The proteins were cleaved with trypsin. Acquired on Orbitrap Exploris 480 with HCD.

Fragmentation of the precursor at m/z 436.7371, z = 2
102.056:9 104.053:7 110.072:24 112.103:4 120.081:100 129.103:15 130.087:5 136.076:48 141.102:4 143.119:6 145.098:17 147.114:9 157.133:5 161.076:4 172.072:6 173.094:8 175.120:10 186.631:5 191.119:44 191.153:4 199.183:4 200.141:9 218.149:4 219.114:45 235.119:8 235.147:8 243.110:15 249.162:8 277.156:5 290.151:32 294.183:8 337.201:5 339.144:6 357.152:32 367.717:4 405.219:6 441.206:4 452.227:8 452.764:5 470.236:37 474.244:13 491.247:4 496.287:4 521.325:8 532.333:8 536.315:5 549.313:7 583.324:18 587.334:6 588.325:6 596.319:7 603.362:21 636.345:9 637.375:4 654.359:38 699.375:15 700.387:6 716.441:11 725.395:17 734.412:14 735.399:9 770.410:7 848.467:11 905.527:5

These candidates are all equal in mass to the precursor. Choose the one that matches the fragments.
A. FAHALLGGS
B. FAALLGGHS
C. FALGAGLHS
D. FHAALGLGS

The answer is B.

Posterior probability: 99%
Matched peaks: immonium F = 120.08; b2 = 219.11; a2 = 191.12; y7 = 654.36; y5 = 470.24; b3 = 290.15; y4 = 357.15; immonium H = 110.07; y6 = 583.32; y8 = 725.40; y2 = 243.11; y7-H2O = 636.35; y5-H2O = 452.23; y4-H2O = 339.14